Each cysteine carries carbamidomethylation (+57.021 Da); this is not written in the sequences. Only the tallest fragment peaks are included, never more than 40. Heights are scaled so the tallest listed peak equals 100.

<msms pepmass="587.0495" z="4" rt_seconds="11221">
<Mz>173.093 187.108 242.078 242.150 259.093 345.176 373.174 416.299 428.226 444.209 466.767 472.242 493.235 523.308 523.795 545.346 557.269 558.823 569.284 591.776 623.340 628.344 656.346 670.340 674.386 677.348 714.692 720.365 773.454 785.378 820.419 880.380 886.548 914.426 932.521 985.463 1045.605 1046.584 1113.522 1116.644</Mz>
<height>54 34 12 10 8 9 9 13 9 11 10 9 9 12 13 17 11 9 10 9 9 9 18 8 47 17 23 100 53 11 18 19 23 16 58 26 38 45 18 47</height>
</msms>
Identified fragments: 416.30 = y3 +LRK, 545.35 = y4 +E, 674.39 = y5 +E, 773.45 = y6 +V, 886.55 = y7 +L, 1046.58 = y8 +C, 523.80 = y8 2+, 623.34 = y10 2+ +AQ, 677.35 = y16 3+, 720.37 = y17 3+ +E, 187.11 = b2 +SV, 242.15 = internal IQ, 259.09 = internal EE
Plausible peptides:
  SVEERIQEEAQCLVEELRK | firm, 99%
Chemical formula: C97H165N29O36S | Calculated mass: 2344.1693 Da | Share of listed intensity explained: 44% | Cleavages seen: 9 of 18 | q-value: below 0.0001 | Protein: Cytochrome P450 2B10 (Cyp2b10, P12791) | Location: 141-159 | Species: Mus musculus | Measured neutral mass: 2344.169 Da

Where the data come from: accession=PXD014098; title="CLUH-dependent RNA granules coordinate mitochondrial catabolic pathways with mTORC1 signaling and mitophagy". Material from Mus musculus was analysed. Enzyme used for proteolysis: trypsin. Spectra were acquired by HCD fragmentation; the instrument was Q Exactive.